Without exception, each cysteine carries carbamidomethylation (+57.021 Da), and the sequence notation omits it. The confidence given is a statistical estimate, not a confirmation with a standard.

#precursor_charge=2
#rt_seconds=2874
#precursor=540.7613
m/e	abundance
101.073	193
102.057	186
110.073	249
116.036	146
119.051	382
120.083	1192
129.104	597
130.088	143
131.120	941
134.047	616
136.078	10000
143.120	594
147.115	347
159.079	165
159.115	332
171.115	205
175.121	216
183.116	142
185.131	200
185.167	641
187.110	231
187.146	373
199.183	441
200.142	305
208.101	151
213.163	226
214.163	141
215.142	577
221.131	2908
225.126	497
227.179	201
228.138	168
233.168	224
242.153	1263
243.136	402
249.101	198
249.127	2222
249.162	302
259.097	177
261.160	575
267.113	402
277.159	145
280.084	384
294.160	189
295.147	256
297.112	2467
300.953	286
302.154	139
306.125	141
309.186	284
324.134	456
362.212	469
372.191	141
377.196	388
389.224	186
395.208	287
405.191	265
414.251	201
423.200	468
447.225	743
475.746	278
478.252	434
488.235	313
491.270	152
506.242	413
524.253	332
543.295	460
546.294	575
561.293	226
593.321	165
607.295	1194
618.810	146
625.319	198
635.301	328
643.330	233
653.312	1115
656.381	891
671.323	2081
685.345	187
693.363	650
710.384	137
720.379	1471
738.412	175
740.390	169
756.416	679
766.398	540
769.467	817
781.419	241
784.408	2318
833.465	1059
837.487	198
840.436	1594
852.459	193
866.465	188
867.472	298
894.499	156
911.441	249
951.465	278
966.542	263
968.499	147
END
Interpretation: EHGVTFLYD - 99%
Mods: none
Theoretical neutral mass: 1079.4924 Da
Precursor mass error: +14.5 ppm
Explained intensity: 44%
Protein: DeoR/GlpR family DNA-binding transcription regulator (RAK27_07135, A0AAW9JP69)
Protein positions: 242-250
Species: Carnobacterium maltaromaticum
Assignments:
y1+ 134.047
y2+ 297.112
y8+ 951.465
b2+ 267.113
b3+ 324.134
b4+ 423.200
b5+ 524.253
b6+ 671.323
b7+ 784.408
y1-H2O+ 116.036
b2-H2O+ 249.101
b3-H2O+ 306.125
b4-H2O+ 405.191
b5-H2O+ 506.242
b6-H2O+ 653.312
b7-H2O+ 766.398
a1+ 102.057
a4+ 395.208
a6+ 643.330
a7+ 756.416
LY-CO internal 249.162
LY internal 277.159
HGV internal 294.160
imm(H) 110.073
imm(F) 120.083
imm(Y) 136.078
Apparently also in the isolation window: TFIIEVM(ox)GR, 2+, precursor 541.30. Ions: y1+ 175.121, b2+ 249.127, b3+ 362.212, y4+ 478.252, y5+ 607.295, y6+ 720.379, y7+ 833.465

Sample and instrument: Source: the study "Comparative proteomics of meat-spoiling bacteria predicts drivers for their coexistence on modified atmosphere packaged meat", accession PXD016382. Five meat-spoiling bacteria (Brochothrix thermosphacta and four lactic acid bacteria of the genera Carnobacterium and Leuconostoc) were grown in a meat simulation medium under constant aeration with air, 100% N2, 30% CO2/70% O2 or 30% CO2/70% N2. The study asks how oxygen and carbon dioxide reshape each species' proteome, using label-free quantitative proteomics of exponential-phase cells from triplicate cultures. Conditions of this sample: material: bacterial cells; medium: meat simulation medium; time: exponential growth phase. Cleavage enzyme: trypsin. Spectra were acquired by HCD fragmentation; the instrument was Q Exactive HF-X.